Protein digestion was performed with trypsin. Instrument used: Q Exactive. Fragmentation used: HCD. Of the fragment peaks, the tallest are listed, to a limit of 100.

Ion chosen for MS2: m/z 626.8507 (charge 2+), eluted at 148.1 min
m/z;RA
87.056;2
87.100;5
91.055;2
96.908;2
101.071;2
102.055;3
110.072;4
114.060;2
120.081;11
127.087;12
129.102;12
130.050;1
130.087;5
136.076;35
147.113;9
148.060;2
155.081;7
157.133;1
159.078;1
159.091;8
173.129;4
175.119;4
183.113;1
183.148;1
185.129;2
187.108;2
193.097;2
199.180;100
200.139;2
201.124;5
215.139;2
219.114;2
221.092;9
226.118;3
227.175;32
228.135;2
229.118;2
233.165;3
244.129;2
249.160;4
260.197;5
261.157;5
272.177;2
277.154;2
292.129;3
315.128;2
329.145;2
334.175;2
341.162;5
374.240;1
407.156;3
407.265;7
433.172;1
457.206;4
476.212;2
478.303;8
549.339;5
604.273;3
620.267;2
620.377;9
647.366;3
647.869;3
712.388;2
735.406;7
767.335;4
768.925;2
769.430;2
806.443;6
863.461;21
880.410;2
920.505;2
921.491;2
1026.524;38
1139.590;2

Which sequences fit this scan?
IIYGADAAAFLK, 0.99

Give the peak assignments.
  120.081 immonium F
  129.102 y1-18
  130.087 y1-17
  136.076 immonium Y
  147.113 y1
  193.097 int. YG-28
  199.180 a2
  219.114 int. AF
  221.092 int. YG
  227.175 b2
  233.165 int. FL-28
  249.160 int. IY-28
  260.197 y2
  261.157 int. FL
  277.154 int. IY
  292.129 int. YGA
  315.128 int. GADA
  329.145 int. ADAA
  334.175 int. IYG
  407.156 int. YGAD
  407.265 y3
  478.303 y4
  549.339 y5
  620.377 y6
  735.406 y7
  806.443 y8
  863.461 y9
  1026.524 y10